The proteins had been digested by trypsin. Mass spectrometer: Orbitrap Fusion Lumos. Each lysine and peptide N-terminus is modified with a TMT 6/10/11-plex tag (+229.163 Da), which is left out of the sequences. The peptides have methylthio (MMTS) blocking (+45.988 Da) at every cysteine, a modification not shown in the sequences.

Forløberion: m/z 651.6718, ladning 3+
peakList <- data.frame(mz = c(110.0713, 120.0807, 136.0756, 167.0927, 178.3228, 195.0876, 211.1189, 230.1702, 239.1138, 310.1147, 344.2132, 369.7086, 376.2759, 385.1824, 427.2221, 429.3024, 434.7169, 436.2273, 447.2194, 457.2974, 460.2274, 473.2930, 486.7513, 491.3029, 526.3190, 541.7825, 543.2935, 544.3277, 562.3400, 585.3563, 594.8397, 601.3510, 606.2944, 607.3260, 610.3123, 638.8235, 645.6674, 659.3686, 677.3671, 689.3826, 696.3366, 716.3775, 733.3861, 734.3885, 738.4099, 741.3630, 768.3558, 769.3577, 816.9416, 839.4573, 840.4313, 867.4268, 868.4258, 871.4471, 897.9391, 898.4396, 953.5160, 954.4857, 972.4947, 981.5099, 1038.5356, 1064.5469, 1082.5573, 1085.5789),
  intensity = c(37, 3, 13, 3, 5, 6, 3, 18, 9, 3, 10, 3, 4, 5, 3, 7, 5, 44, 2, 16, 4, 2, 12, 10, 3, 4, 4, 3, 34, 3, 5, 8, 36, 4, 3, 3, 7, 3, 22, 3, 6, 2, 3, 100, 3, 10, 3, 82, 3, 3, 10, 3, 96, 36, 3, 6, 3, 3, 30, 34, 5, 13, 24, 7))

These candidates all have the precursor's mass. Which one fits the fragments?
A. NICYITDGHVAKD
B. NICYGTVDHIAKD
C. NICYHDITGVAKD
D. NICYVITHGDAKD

Pick D, NICYVITHGDAKD.

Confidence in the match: near certain, 99%
Labelled peaks:
110.0713: immonium H
136.0756: immonium Y
167.0927: int HG-28
195.0876: int HG
211.1189: int TH-28
230.1702: whole tag
239.1138: int TH
310.1147: int HGD
344.2132: b1
427.2221: y6-18^2
429.3024: a2
436.2273: y6^2
457.2974: b2
473.2930: y2-18
486.7513: y7^2
491.3029: y2
543.2935: y8^2
544.3277: y3-18
562.3400: y3
601.3510: int GDAK
606.2944: b3
610.3123: b8^2
638.8235: b9^2
645.6674: precursor-18^3
677.3671: y4
696.3366: b10^2
716.3775: y5-18
734.3885: y5
741.3630: a4
769.3577: b4
840.4313: a5
868.4258: b5
871.4471: y6
953.5160: a6
954.4857: y7-18
972.4947: y7
981.5099: b6
1064.5469: b7-18
1082.5573: b7
1085.5789: y8